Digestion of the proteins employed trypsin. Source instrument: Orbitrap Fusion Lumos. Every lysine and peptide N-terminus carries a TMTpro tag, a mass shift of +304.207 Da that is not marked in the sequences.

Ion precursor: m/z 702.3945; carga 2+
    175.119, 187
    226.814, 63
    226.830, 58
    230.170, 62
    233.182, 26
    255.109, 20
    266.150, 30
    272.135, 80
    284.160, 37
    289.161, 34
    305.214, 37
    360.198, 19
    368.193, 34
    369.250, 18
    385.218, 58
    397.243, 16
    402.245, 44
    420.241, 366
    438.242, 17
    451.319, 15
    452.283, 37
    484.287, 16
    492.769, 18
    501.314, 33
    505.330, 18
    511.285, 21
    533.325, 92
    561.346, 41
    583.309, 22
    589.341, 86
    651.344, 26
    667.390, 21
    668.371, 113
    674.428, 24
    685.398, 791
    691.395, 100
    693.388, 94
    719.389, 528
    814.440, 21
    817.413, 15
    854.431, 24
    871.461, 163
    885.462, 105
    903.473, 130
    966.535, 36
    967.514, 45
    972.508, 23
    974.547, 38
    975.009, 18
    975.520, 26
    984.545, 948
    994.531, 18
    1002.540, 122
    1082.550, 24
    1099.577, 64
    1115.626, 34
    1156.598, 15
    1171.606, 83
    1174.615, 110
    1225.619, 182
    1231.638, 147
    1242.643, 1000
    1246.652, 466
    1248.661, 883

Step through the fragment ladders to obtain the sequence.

From precursor m/z 702.3945 and charge 2+, the neutral mass comes to 1402.774 Da.

From a start of water plus a proton (19.018), the y ions read from the C-terminal end:
y1 175.119: +156.101 = R
y2 289.161: +114.042 = N
y3 402.245: +113.084 = L/I
y4 501.314: +99.069 = V
y6 685.398: +184.084 = a gap that could be P + S
y7 814.440: +129.042 = E
y8 871.461: +57.021 = G
y9 984.545: +113.084 = L/I
Mass difference, last y ion to MH+: 419.24 = D with the terminal +304.21

b ions read from the N-terminal end; the starting point is a proton (1.007):
b1 420.241: +419.234 = D with the terminal +304.21
b2 533.325: +113.084 = L/I
b? 719.389: +186.064 = a gap that could be W, or A + D, or E + G
b? 903.473: +184.084 = a gap that could be P + S
b? 1002.540: +99.067 = V
b? 1115.626: +113.086 = L/I
From: last b ion; to: whole peptide (MH+ - H2O); difference: 270.15 = a gap that could be N + R

Together the steps give DLGE(184.084 Da)VLNR, with each open stretch written as its mass. L = Leu or Ile.

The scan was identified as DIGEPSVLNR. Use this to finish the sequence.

- PS: calculated 184.085, observed 184.084
Calculated mass 1402.774 Da; observed 1402.774 Da.

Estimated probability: 99%
Matched peaks: 175.12 (y1) | 266.15 (internal-PSV-H2O) | 272.14 (y2-NH3) | 284.16 (internal-PSV) | 289.16 (y2) | 305.21 (cleaved tag) | 385.22 (y3-NH3) | 397.24 (internal-PSVL) | 402.25 (y3) | 420.24 (b1) | 484.29 (y4-NH3) | 501.31 (y4) | 505.33 (a2) | 511.29 (internal-PSVLN) | 533.33 (b2) | 667.39 (y6-H2O) | 668.37 (y6-NH3) | 685.40 (y6) | 691.40 (a4) | 693.39 (precursor-H2O++) | 719.39 (b4) | 814.44 (y7) | 854.43 (y8-NH3) | 871.46 (y8) | 885.46 (b6-H2O) | 903.47 (b6) | 966.54 (y9-H2O) | 967.51 (y9-NH3) | 974.55 (a7) | 984.55 (y9) | 1002.54 (b7) | 1115.63 (b8)